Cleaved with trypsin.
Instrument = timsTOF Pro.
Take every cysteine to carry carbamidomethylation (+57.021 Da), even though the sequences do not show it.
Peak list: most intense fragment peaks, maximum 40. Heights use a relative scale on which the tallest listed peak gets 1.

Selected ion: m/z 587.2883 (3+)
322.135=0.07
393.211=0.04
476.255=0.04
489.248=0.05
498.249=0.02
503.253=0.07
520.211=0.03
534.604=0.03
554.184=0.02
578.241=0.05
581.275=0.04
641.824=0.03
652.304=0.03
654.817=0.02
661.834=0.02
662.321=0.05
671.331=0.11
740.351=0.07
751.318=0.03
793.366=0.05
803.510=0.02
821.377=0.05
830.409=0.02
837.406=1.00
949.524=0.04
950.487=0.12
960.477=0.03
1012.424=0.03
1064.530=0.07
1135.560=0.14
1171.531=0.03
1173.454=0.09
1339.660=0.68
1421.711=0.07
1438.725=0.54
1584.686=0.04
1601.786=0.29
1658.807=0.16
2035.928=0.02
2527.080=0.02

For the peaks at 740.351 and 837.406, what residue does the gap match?
A gap of 97.055 fits proline (P), residue mass 97.053.

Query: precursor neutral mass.
1758.843 Da, where the mass equals 3 times (m/z − 1.00728).

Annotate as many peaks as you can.
y3 498.249 | y5 740.351 | y6 837.406 | y7 950.487 | y8 1064.530 | y9 1135.560 | y10++ 641.824 | y11 1339.660 | y12 1438.725 | y13 1601.786 | y14 1658.807 | b3 322.135 | b14++ 793.366 | y12-NH3 1421.711

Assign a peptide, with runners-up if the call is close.
TGYVGFANLPNQWHR 99%

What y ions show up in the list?
y3, y5, y6, y7, y8, y9, y10, y11, y12, y13 and y14.